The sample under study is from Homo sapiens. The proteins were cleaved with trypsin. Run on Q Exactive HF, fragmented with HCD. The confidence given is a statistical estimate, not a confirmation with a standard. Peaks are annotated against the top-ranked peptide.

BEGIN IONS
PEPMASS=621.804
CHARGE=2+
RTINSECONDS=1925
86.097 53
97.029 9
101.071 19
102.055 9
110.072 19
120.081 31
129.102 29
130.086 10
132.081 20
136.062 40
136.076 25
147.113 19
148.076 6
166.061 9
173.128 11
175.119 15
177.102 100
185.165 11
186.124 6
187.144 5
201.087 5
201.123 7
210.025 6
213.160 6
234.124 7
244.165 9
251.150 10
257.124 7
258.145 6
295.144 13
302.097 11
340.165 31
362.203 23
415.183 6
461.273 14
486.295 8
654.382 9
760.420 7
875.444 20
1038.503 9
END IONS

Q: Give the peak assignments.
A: 147.11 [y_1], 362.20 [y_3], 461.27 [y_4], 760.42 [y_7], 875.44 [y_8], 1038.50 [y_9], 129.10 [y_1-H2O], 130.09 [y_1-NH3], 258.15 [y_2-NH3], 177.10 [a_1], 340.17 [a_2], 185.17 [int IV-CO], 213.16 [int IV], 302.10 [int DDA], 415.18 [int DDAI], 86.10 [immonium L/I], 101.07 [immonium Q], 120.08 [immonium F], 136.08 [immonium Y]

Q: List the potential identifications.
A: (cam)-FYDDAIVSQK
Confidence: fairly high, 85%
Also possible: none of these (very low, 15%)

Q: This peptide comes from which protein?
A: U5 small nuclear ribonucleoprotein 200 kDa helicase (SNRNP200, O75643), residues 275 to 284.

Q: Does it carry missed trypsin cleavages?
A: No missed cleavages.

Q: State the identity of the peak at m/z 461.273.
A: That peak, m/z 461.273, is y_4: the last 4 residues (VSQK), charge 1+.

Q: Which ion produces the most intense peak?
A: The signal at m/z 177.102 is annotated a_1: the first residue (F), charge 1+, minus CO.